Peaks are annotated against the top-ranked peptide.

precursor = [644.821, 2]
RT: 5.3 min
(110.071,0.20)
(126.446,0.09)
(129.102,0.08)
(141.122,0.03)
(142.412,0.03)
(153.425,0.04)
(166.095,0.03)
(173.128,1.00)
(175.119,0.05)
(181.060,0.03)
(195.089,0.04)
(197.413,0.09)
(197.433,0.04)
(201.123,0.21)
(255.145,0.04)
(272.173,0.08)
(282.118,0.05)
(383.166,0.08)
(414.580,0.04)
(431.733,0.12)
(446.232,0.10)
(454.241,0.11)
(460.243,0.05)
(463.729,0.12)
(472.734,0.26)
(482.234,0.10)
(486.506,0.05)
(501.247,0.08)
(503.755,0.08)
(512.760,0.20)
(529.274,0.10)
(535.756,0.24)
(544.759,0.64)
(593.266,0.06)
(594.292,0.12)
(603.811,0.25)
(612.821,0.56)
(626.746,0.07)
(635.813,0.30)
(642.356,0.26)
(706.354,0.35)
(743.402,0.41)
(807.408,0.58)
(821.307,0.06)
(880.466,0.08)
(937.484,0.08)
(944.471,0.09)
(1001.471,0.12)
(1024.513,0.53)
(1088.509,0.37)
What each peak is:
* 175.119 = y_1+ +R
* 272.173 = y_2+ +P
* 446.232 = y_4+ +SS
* 593.266 = y_5+ +M[Oxidation]
* 706.354 = y_6+ +L
* 807.408 = y_7+ +T
* 944.471 = y_8+ +H
* 472.734 = y_8++
* 1001.471 = y_9+ +G
* 501.247 = y_9++
* 1088.509 = y_10+ +S
* 544.759 = y_10++
* 594.292 = y_11++ +V
* 201.123 = b_2+ +TV
* 482.234 = b_5+ +SGH
* 255.145 = y_2-NH3+
* 529.274 = y_5-CH4SO+
* 642.356 = y_6-CH4SO+
* 743.402 = y_7-CH4SO+
* 880.466 = y_8-CH4SO+
* 463.729 = y_8-H2O++
* 937.484 = y_9-CH4SO+
* 1024.513 = y_10-CH4SO+
* 512.760 = y_10-CH4SO++
* 535.756 = y_10-H2O++
* 173.128 = a_2+
* 454.241 = a_5+
* 612.821 = parent-CH4SO++
* 635.813 = parent-H2O++
* 195.089 = int(GH)
* 282.118 = int(SGH)
* 383.166 = int(SGHT)
* 110.071 = immonium H
Leading candidate: TVSGHTLM[Oxidation]SSPR (confidence 99%)
Modified residues: oxidation on M8 | Intensity explained: 86% | Bonds covered: 10 of 11 | From protein: non-specific serine/threonine protein kinase (SMACR_00327, A0A8S9A572) | Species: Sordaria macrospora | Order not fixed by the main ion series: none

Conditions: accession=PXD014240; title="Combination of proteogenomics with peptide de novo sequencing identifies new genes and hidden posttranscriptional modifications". The sample originates from Sordaria macrospora. Experimental condition: strain: R19027 (wild type); genotype: wild type; genome: PRJNA391581; material: mycelium; time: 7 days; medium: BMM liquid medium; method: trypsin digestion, pH 8. The proteins had been digested by trypsin.